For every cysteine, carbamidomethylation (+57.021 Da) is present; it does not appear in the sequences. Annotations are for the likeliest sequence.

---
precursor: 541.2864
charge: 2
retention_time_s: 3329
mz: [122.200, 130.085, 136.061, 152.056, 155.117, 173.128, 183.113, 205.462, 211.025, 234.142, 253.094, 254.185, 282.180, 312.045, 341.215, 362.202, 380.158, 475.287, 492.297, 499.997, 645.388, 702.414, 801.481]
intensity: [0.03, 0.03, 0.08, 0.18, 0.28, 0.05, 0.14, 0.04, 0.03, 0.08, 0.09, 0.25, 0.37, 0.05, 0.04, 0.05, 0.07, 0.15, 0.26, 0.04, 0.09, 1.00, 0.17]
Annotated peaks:
mz,ion
234.142,y2 +SK
362.202,y3 +Q
475.287,y4 +L
645.388,y6 +GL
702.414,y7 +G
801.481,y8 +V
380.158,b3 +S(ph)LV
130.085,y1-NH3
183.113,b2-H3PO4
282.180,b3-H3PO4
253.094,a2
492.297,p-H3PO4²⁺
341.215,int. GGLL
Possible identities:
* S(ph)LVGGLLQSK (confident)
Mods: phosphorylation on S1
Molecular formula: C44H81N12O17P
Theoretical neutral mass: 1080.5580 Da
Precursor mass error: +0.2 ppm
Bonds covered: 6 of 9
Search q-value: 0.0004
Source protein: Nuclear pore complex protein Nup98-Nup96 (NUP98, P52948)
Organism: Homo sapiens
Precursor neutral mass: 1080.558 Da

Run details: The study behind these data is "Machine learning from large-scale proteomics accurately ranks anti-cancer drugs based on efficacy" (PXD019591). Biological source: Homo sapiens. The sample: material: cancer cell line. Proteins were digested with trypsin. Measurements were performed with Q Exactive Plus as the instrument.